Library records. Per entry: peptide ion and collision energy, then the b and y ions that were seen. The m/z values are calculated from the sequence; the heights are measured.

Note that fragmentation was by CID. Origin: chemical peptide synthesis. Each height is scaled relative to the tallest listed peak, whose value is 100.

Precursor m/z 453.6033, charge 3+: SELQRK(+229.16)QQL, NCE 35
217.082 / 16 (b2)
260.160 / 3 (y2)
307.666 / 2 (b5²⁺)
330.166 / 3 (b3)
373.242 / 4 (y4²⁺)
388.219 / 3 (y3)
486.295 / 12 (b6²⁺)
515.322 / 25 (y6²⁺)
550.325 / 34 (b7²⁺)
571.864 / 100 (y7²⁺)
614.326 / 35 (b5)
636.385 / 2 (y8²⁺)

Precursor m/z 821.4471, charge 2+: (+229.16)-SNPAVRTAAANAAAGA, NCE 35
289.151 / 1 (y4)
317.202 / 3 (b1)
431.245 / 8 (b2)
513.798 / 2 (b8²⁺)
528.298 / 1 (b3)
549.317 / 3 (b9²⁺)
584.835 / 6 (b10²⁺)
599.335 / 6 (b4)
641.857 / 46 (b11²⁺)
663.350 / 16 (y15²⁺)
677.375 / 64 (b12²⁺)
698.403 / 7 (b5)
712.894 / 100 (b13²⁺)
748.413 / 79 (b14²⁺)
776.923 / 38 (b15²⁺)
788.390 / 1 (y10)
854.505 / 2 (b6)
944.491 / 5 (y11)
955.552 / 1 (b7)
1026.589 / 4 (b8)
1043.559 / 3 (y12)
1097.626 / 5 (b9)
1114.596 / 2 (y13)
1168.664 / 5 (b10)
1211.649 / 19 (y14)
1282.707 / 4 (b11)
1325.692 / 8 (y15)
1353.744 / 3 (b12)
1424.781 / 2 (b13)

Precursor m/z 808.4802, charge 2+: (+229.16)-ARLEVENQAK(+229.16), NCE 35
301.207 / 2 (b1)
376.276 / 63 (y1)
399.755 / 3 (b5²⁺)
447.313 / 34 (y2)
457.308 / 16 (b2)
459.266 / 1 (y6²⁺)
464.277 / 2 (b6²⁺)
523.788 / 3 (y7²⁺)
570.393 / 10 (b3)
575.371 / 16 (y3)
580.330 / 4 (y8²⁺)
585.327 / 12 (b8²⁺)
620.846 / 12 (b9²⁺)
658.380 / 21 (y9²⁺)
689.414 / 100 (y4)
699.435 / 62 (b4)
818.457 / 18 (y5)
917.525 / 63 (y6)
927.546 / 76 (b6)
1041.589 / 17 (b7)
1046.568 / 15 (y7)
1159.652 / 24 (y8)
1169.648 / 23 (b8)
1240.685 / 39 (b9)
1315.753 / 4 (y9)

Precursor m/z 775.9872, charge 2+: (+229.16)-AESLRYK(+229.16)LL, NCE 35
301.207 / 10 (b1)
393.737 / 1 (b5²⁺)
430.250 / 23 (b2)
461.308 / 2 (y5²⁺)
517.282 / 13 (b3)
561.366 / 63 (y7²⁺)
602.444 / 14 (y3)
625.887 / 3 (y8²⁺)
630.366 / 8 (b4)
653.898 / 57 (b7²⁺)
710.440 / 100 (b8²⁺)
765.507 / 20 (y4)
786.467 / 10 (b5)
921.608 / 12 (y5)
949.530 / 6 (b6)
1034.692 / 5 (y6)
1121.724 / 23 (y7)
1250.767 / 11 (y8)